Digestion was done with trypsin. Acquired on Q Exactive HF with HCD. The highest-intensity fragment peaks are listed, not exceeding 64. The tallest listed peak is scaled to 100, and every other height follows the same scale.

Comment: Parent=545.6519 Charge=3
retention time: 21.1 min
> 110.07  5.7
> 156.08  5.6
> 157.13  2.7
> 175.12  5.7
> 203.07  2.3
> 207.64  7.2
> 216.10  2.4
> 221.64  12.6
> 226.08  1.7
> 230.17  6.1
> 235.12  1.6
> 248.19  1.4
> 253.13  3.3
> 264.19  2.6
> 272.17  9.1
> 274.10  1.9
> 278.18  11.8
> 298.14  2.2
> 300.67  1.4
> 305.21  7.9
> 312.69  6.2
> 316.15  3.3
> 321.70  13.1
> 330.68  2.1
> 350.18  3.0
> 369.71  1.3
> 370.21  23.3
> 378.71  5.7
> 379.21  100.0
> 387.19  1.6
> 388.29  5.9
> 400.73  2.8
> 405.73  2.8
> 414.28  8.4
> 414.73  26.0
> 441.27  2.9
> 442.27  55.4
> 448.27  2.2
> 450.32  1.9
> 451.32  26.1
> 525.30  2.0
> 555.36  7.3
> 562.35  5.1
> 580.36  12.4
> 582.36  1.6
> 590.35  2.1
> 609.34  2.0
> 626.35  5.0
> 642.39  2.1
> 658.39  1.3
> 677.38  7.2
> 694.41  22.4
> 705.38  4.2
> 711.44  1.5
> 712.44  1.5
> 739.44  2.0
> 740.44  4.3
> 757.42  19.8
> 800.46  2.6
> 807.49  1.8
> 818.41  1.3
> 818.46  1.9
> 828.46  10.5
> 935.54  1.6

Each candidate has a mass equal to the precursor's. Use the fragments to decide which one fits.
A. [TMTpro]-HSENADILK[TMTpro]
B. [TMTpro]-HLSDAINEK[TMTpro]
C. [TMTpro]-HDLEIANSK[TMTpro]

Best fit: B
b and y ions with a match: 3 for A, 14 for B and 3 for C.

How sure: confident, 99%
Marked peaks:
451.32,y1
580.36,y2
694.41,y3
807.49,y4
442.27,b1
221.64,b1^2
555.36,b2
278.18,b2^2
642.39,b3
321.70,b3^2
757.42,b4
379.21,b4^2
828.46,b5
414.73,b5^2
562.35,y2-H2O
677.38,y3-NH3
312.69,b3-H2O^2
370.21,b4-H2O^2
405.73,b5-H2O^2
414.28,a1
800.46,a5
203.07,internal SD
274.10,internal SDA
298.14,internal LSD-H2O
316.15,internal LSD
387.19,internal LSDA
110.07,imm(H)
305.21,whole tag